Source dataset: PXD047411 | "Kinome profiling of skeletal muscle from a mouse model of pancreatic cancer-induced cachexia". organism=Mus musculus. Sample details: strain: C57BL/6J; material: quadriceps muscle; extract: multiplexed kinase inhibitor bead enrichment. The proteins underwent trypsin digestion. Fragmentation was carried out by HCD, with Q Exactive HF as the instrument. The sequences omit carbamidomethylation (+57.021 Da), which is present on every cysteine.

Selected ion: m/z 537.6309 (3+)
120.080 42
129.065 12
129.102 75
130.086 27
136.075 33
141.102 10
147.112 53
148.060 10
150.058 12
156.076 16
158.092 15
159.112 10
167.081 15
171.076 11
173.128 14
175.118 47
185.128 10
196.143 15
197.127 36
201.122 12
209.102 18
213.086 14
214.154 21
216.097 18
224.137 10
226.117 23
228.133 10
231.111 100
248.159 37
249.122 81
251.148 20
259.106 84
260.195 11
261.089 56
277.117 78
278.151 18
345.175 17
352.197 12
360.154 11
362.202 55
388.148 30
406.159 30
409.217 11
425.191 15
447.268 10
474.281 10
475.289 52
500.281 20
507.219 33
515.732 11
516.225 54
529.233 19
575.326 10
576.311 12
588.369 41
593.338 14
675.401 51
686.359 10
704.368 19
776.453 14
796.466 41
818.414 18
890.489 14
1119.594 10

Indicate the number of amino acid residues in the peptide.
14 amino acid residues.

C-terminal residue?
It is lysine (K).

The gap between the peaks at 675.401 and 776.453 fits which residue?
Between the peaks lies a gap of 101.052, matching threonine (T), for which the residue mass is 101.048.

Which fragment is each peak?
m/z 147.112: y1 +K
m/z 248.159: y2 +T
m/z 362.202: y3 +N
m/z 475.289: y4 +I
m/z 588.369: y5 +L
m/z 675.401: y6 +S
m/z 776.453: y7 +T
m/z 890.489: y8 +N
m/z 1119.594: y10 +TQ
m/z 593.338: b5
m/z 129.102: y1-H2O
m/z 130.086: y1-NH3
m/z 345.175: y3-NH3
m/z 224.137: b2-H2O
m/z 474.281: b4-H2O
m/z 575.326: b5-H2O
m/z 576.311: b5-NH3
m/z 704.368: b6-NH3
m/z 352.197: b6-H2O^2
m/z 818.414: b7-NH3
m/z 409.217: b7-H2O^2
m/z 214.154: a2

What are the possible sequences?
QLLHTQNTSLINTK (99%)

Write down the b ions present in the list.
b5.

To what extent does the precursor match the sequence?
Compared with the calculated m/z (537.6335), the error amounts to -4.9 ppm.

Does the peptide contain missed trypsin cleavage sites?
Missed cleavages: none.